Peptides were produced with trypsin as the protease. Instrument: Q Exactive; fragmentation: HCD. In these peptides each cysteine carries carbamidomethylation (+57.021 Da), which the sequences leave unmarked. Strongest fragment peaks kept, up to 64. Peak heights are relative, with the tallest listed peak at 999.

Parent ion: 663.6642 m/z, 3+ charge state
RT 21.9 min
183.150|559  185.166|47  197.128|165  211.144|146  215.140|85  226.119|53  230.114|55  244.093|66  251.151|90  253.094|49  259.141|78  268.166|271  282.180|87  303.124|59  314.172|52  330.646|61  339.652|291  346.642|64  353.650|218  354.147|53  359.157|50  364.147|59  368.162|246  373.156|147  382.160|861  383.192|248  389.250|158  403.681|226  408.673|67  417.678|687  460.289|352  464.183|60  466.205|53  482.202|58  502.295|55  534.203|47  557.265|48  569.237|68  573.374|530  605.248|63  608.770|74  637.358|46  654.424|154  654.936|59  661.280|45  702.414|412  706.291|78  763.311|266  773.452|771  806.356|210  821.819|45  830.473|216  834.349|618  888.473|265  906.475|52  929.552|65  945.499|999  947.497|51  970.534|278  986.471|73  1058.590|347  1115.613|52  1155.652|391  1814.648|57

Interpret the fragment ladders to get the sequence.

A precursor at m/z 663.6642 with charge 3+ means a neutral mass of 1987.971 Da.

y series (read from the C-terminus; start 19.018, water plus a proton):
y? 389.250: +370.232 = a stretch of undetermined residues
y? 460.289: +71.039 = A
y? 573.374: +113.085 = L/I
y? 702.414: +129.040 = E
y? 773.452: +71.038 = A
y? 888.473: +115.021 = D
y? 945.499: +57.026 = G
y? 1058.590: +113.091 = L/I
y? 1155.652: +97.062 = P
Delta (MH+ - last y): 833.33 = a stretch of undetermined residues

Take a proton (1.007) as the start and read the b series from the N-terminus:
b? 230.114: +229.107 = possibly Q + T
b? 482.202: +252.088 = possibly D + H
b? 569.237: +87.035 = S
b? 706.291: +137.054 = H
b? 763.311: +57.020 = G
b? 834.349: +71.038 = A

Putting the steps together: <229.107><252.088>SHGAPLGDAELA<370.232>. This is not a full sequence. Each L may be isoleucine.

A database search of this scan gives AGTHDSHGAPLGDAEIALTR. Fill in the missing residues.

229.107 Da is AGT, whose residues add up to 229.106.
252.088 Da is HD, whose residues add up to 252.086.
370.232 Da is LTR, whose residues add up to 370.233.
The peptide's calculated mass is 1987.971 Da.

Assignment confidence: very high, 99%
What each peak is: 183.15 = PL-CO internal; 197.13 = LT-H2O internal; 211.14 = PL internal; 215.14 = LT internal; 226.12 = GAP internal; 230.11 = b3+; 244.09 = GDA internal; 253.09 = HD internal; 259.14 = y2-NH3+; 268.17 = PLG internal; 282.18 = APL internal; 314.17 = AEI internal; 353.65 = b7++; 373.16 = b8-H2O++; 382.16 = b8++; 383.19 = PLGD internal; 389.25 = y3+; 408.67 = b9-H2O++; 417.68 = b9++; 460.29 = y4+; 464.18 = b5-H2O+; 466.21 = b10++; 482.20 = b5+; 569.24 = b6+; 573.37 = y5+; 608.77 = b13++; 702.41 = y6+; 706.29 = b7+; 763.31 = b8+; 773.45 = y7+; 806.36 = a9+; 834.35 = b9+; 888.47 = y8+; 945.50 = y9+; 1058.59 = y10+; 1155.65 = y11+